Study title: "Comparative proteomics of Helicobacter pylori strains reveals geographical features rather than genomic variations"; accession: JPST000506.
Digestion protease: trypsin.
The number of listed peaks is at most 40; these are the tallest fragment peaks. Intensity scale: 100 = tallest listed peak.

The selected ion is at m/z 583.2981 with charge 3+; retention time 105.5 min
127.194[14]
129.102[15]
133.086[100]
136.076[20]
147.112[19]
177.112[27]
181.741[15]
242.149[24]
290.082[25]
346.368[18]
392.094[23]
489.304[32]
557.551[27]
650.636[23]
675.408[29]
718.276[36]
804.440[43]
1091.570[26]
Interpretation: C[+57.0215]ELEADLIESVLQTK - fairly high
Calculated mass: 1746.8710 Da
Error: +0.9 ppm
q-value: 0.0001
Residues the ladder does not order: C1-E2, L3-D6, S10-V11, L12-T14
Fragment matches: 147.112 (y1), 489.304 (y4), 675.408 (y6), 804.440 (y7), 290.082 (b2), 718.276 (b6), 129.102 (y1-18)